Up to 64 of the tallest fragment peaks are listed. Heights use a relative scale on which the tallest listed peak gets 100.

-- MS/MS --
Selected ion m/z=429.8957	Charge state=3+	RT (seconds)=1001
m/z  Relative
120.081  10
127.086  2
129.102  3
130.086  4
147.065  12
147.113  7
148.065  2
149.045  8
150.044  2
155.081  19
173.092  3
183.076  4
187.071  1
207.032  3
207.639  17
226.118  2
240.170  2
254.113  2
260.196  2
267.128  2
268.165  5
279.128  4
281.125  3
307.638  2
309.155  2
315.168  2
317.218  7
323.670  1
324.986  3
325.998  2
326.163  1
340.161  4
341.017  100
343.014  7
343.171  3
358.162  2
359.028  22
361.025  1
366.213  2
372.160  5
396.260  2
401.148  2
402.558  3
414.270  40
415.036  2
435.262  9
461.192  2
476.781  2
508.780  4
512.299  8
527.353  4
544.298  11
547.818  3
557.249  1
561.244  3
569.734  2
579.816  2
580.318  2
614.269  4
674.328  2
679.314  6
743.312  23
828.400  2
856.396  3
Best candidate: EAAM(ox)RGEIPGLK
How sure: very strong
Molecular formula: C54H94N16O18S; Monoisotopic mass: 1286.6653 Da; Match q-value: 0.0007; Protein match: Small ribosomal subunit protein uS14 (rpsN, P0AG61); Location: 86-97; Order not fixed by the main ion series: R5-E7
Ion assignments: 129.102 y1-H2O+; 130.086 y1-NH3+; 147.113 y1+; 173.092 a2+; 183.076 b2-H2O+; 207.639 y4++; 254.113 b3-H2O+; 260.196 y2+; 268.165 int(IPG); 279.128 b5-H2O++; 307.638 b6-H2O++; 317.218 y3+; 343.171 int(RGE); 372.160 b7-H2O++; 396.260 y4-H2O+; 401.148 b4-H2O+; 414.270 y4+; 435.262 y8++; 476.781 y9-CH4SO++; 508.780 y9++; 512.299 y10-CH4SO++; 527.353 y5+; 544.298 y10++; 547.818 y11-CH4SO++; 557.249 b5-H2O+; 579.816 y11++; 580.318 y11++ isotope; 614.269 b6-H2O+; 743.312 b7-H2O+; 856.396 b8-H2O+

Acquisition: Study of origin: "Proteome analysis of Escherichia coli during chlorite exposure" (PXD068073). Organism of origin: Escherichia coli. Cleaved with trypsin. Mass spectrometer used: Orbitrap Astral.